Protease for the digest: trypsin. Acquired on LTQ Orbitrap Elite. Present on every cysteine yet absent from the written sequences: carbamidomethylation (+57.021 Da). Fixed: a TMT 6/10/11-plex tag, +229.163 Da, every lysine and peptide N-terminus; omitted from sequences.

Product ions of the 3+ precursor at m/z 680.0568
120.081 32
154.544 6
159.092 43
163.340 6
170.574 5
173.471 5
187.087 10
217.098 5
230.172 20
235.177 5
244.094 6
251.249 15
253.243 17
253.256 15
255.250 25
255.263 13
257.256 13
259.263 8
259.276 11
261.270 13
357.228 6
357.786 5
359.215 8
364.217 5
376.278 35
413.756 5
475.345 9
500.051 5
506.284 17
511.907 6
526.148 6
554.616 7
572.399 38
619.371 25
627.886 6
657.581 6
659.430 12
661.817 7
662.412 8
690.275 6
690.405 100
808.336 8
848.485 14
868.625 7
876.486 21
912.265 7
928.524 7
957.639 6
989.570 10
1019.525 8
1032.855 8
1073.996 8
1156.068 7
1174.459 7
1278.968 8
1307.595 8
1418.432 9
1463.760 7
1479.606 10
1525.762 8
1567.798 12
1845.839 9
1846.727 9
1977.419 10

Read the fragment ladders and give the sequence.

The precursor sits at m/z 680.0568 with charge 3+, so the neutral mass is 2037.149 Da.

The y series is read from the C-terminus and starts from water plus a proton (19.018):
y1 376.278: +357.260 = K(+229.16)
y2 475.345: +99.067 = V
y3 572.399: +97.054 = P
y4 659.430: +87.031 = S
Difference between MH+ and the last y ion: 1378.73 = an open gap

b ions, from the N-terminus, starting at a proton (1.007):
b1 359.215: +358.208 = E with the terminal +229.16
b2 506.284: +147.069 = F
b3 619.371: +113.087 = L/I
b4 690.405: +71.034 = A
b5 876.486: +186.081 = W
b6 989.570: +113.084 = L/I

Joining the ladders at b 989.570 and y 659.430: 390.16 = an open gap

Putting the steps together: EFLAWL(390.16 Da)SPVK. This is not a full sequence. Mass does not tell L from I, so L stands for either.

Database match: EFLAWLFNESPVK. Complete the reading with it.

- FNE: calculated 390.154, observed 390.16
The peptide's calculated mass is 2037.134 Da.

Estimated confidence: almost certain
Fragment assignments: y1 = 376.278 | y2 = 475.345 | y3 = 572.399 | y4 = 659.430 | b1 = 359.215 | b2 = 506.284 | b3 = 619.371 | b4 = 690.405 | b5 = 876.486 | b6 = 989.570 | a4 = 662.412 | a5 = 848.485 | int NE = 244.094 | imm F = 120.081 | imm W = 159.092 | intact tag = 230.172